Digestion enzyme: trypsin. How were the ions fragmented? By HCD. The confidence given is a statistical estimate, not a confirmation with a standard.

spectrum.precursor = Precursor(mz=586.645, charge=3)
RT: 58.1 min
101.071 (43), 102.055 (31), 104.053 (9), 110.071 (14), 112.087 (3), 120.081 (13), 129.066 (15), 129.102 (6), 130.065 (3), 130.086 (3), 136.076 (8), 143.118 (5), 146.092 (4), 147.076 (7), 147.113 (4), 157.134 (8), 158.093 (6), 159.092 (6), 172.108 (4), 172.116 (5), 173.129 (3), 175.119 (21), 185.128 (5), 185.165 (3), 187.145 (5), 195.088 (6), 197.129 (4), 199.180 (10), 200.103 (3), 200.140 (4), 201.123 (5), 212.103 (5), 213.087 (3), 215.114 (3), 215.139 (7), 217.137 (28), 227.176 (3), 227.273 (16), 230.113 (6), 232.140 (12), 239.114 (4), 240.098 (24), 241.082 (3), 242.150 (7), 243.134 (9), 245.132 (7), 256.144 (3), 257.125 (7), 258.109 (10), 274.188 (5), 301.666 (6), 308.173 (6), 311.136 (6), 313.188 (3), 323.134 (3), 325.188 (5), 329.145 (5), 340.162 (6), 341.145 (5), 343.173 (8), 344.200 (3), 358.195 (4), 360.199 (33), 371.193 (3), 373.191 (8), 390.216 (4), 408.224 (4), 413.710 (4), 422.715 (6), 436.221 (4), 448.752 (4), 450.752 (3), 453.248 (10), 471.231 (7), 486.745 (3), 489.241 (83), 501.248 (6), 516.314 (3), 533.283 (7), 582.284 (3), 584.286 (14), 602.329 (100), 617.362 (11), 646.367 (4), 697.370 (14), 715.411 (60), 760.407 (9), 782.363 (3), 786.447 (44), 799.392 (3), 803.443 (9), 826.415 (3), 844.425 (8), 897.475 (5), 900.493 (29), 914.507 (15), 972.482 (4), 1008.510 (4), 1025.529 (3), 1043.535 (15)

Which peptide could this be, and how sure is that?
MLQQTIEQALLEQGR - 99%

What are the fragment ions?
101.071 → Q immonium
102.055 → E immonium
104.053 → M immonium
112.087 → R-17 immonium
157.134 → internal AL-28
158.093 → y1-17
172.108 → internal QA-28
175.119 → y1
185.128 → internal AL
187.145 → internal TI-28
197.129 → internal TI-18
199.180 → internal LL-28
200.103 → internal QA
212.103 → internal QT-18
215.114 → y2-17
215.139 → internal TI
217.137 → a2
227.176 → internal LL
230.113 → internal QT
232.140 → y2
240.098 → internal EQ-18
242.150 → internal LQ
243.134 → internal IE
245.132 → b2
257.125 → internal QQ
258.109 → internal EQ
301.666 → y5(2+)
311.136 → internal EQA-18
313.188 → internal QAL
329.145 → internal EQA
343.173 → y3-17
360.199 → y3
371.193 → internal IEQ
373.191 → b3
448.752 → y8-18(2+)
471.231 → y4-18
489.241 → y4
501.248 → b4
584.286 → b5-18
602.329 → y5
697.370 → b6-18
715.411 → y6
786.447 → y7
826.415 → b7-18
844.425 → b7
897.475 → y8-17
914.507 → y8
972.482 → b8

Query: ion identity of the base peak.
m/z 602.329 corresponds to y5, i.e. the last 5 residues (LEQGR), charge 1+.

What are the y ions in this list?
y1, y2, y3, y4, y5, y6, y7 and y8.

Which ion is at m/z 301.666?
The identity of the m/z 301.666 peak is y5(2+): the last 5 residues (LEQGR), charge 2+.